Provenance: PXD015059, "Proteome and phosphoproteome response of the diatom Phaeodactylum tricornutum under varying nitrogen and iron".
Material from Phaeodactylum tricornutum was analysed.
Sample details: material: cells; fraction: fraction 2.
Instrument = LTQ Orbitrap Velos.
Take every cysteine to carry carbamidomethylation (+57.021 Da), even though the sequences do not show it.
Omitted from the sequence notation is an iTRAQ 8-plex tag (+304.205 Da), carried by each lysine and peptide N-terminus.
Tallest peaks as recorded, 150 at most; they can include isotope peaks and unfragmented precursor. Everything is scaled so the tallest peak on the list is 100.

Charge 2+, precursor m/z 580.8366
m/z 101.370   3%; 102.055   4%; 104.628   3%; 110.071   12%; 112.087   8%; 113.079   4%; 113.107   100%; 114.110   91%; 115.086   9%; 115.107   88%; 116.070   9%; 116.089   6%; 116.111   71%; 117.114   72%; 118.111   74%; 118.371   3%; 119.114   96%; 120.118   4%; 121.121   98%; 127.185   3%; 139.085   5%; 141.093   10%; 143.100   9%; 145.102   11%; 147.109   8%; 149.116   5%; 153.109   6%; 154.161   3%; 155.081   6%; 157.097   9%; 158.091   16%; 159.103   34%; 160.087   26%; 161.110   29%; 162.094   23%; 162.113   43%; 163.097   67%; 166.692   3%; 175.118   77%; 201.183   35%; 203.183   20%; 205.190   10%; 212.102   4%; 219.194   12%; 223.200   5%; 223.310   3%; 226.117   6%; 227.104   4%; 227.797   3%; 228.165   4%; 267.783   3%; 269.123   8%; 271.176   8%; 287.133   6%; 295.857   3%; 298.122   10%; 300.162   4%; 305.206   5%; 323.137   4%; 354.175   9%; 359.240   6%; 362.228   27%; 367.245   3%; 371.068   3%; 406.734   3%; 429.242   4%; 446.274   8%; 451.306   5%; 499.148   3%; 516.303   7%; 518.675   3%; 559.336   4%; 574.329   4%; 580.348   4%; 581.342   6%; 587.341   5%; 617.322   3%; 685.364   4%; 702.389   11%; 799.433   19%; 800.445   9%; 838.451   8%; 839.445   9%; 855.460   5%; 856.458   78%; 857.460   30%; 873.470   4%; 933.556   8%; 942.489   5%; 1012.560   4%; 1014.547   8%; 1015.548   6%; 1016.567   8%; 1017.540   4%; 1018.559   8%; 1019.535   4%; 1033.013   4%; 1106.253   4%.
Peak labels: 112.09 is imm. R-NH3; 113.11 is reporter ion; 114.11 is reporter ion; 115.11 is reporter ion; 116.11 is reporter ion; 117.11 is reporter ion; 118.11 is reporter ion; 119.11 is reporter ion; 120.12 is reporter ion; 121.12 is reporter ion; 158.09 is y1-NH3; 175.12 is y1; 226.12 is internal PGA; 269.12 is internal AQS-H2O; 271.18 is y2-NH3; 287.13 is internal AQS; 354.18 is internal PGAQ; 359.24 is y3; 362.23 is b1; 429.24 is y4-NH3; 446.27 is y4; 516.30 is b3; 574.33 is y5; 587.34 is b4; 685.36 is y7-NH3; 702.39 is y7; 799.43 is y8; 800.45 is y8 isotope; 855.46 is b7-H2O; 856.46 is b7-NH3; 857.46 is b7-NH3 isotope; 873.47 is b7
Ranking:
- GPGAQSALR (prob. 99%)
Mods: only the fixed ones | Formula: C42[13C]7H85N16[15N]O15 | Theoretical neutral mass: 1159.6616 Da | Bonds covered: 8 of 8 | Neutral mass: 1159.659 Da